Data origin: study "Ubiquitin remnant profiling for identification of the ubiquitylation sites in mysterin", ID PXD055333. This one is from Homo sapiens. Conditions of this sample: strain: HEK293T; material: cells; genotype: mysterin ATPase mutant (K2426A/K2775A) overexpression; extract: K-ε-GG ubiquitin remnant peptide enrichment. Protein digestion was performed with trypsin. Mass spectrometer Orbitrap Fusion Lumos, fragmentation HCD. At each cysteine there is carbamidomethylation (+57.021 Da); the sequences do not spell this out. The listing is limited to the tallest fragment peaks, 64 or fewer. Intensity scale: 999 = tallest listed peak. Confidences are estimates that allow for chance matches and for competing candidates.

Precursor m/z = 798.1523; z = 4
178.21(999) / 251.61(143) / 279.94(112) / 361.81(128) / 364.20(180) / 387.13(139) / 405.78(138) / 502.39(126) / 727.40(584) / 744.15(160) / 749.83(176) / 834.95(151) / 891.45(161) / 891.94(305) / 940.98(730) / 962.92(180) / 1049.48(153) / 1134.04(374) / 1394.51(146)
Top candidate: RAK[GG]DTSSEEVNLSHIVPCEPVPEEKPK
Match probability: 60%
Precursor neutral mass: 3188.580 Da
Peak annotations: [(364.20, "y6^2+"), (387.13, "internal PCE"), (727.40, "y6"), (891.45, "b15^2+"), (891.94, "b15^2+ M+1"), (940.98, "b16^2+"), (1134.04, "b19^2+")]